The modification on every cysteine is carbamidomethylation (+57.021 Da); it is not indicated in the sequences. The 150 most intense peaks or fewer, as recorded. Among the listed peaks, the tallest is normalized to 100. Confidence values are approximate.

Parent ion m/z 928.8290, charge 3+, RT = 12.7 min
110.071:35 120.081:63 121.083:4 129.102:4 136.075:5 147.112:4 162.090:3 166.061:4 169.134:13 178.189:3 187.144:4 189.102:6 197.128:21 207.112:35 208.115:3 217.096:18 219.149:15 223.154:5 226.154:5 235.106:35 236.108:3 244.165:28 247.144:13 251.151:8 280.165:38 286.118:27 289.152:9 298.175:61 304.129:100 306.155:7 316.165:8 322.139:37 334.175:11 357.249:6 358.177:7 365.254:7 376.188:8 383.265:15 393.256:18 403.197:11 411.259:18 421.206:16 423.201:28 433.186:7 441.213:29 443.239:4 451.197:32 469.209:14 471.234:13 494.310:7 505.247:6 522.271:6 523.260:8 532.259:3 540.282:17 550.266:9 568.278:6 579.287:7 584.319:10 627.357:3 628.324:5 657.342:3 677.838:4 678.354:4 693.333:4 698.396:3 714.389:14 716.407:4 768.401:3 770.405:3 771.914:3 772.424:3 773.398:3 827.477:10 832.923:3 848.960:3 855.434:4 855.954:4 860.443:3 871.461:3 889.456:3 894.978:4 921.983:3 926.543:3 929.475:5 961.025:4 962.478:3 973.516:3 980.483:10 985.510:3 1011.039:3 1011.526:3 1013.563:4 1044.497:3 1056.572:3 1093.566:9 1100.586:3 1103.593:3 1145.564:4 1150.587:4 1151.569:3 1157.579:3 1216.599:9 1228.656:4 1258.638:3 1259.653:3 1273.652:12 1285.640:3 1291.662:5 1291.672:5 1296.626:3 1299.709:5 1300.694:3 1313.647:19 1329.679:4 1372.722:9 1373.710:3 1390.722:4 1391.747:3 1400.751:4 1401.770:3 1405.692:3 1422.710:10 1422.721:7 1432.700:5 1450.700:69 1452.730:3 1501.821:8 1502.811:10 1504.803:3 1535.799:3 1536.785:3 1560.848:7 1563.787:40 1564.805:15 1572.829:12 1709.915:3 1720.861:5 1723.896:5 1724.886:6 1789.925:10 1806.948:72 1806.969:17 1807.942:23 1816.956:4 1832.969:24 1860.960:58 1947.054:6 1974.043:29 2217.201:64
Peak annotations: 147.11 (y1+ +K), 244.17 (y2+ +P), 357.25 (y3+ +I), 494.31 (y4+ +H), 714.39 (y6+ +GY), 827.48 (y7+ +L), 926.54 (y8+ +V), 1013.56 (y9+ +S), 1228.66 (y11+ +NT), 1299.71 (y12+ +A), 1400.75 (y13+ +T), 1501.82 (y14+ +T), 1572.83 (y15+ +A), 1709.92 (y16+ +H), 855.43 (y16++), 1806.95 (y17+ +P), 1011.04 (y19++ +TI), 2217.20 (y21+ +PV), 235.11 (b2+ +FS), 322.14 (b3+ +S), 469.21 (b4+ +F), 568.28 (b5+ +V), 129.10 (y1-H2O+), 226.15 (y2-H2O+), 1789.93 (y17-NH3+), 894.98 (y17-H2O++), 1100.59 (y21-NH3++), 217.10 (b2-H2O+), 304.13 (b3-H2O+), 451.20 (b4-H2O+), 550.27 (b5-H2O+), 207.11 (a2+), 441.21 (a4+), 540.28 (a5+), 169.13 (internal VP-CO), 197.13 (internal VP), 219.15 (internal FV-CO), 223.15 (internal HI-CO), 247.14 (internal FV), 251.15 (internal HI), 280.17 (internal PVT-H2O), 298.18 (internal PVT), 306.16 (internal PHA), 316.17 (internal SFV-H2O), 334.18 (internal SFV), 411.26 (internal PVTI), 421.21 (internal SSFV), 471.23 (internal LGYH), 579.29 (internal PHATTA), 110.07 (immonium H), 120.08 (immonium F), 136.08 (immonium Y), 121.08 (immonium F iso1), 208.12 (a2+ iso1), 236.11 (b2+ iso1), 1807.94 (y17+ iso1)
Hits:
- FSSFVPVTIPHATTANTSVLGYHIPK: confident, 99%
Chemical formula: C130H198N32O36 | Calculated mass: 2783.4647 Da | Precursor mass error: +0.2 ppm | Bond coverage: 20 of 25 | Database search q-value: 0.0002 | Measured neutral mass: 2783.465 Da

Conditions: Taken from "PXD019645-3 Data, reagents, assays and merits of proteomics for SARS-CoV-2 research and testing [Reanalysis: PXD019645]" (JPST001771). Conditions of this sample: material: cells. The protease here was trypsin. The measurements were made on Orbitrap Fusion Lumos.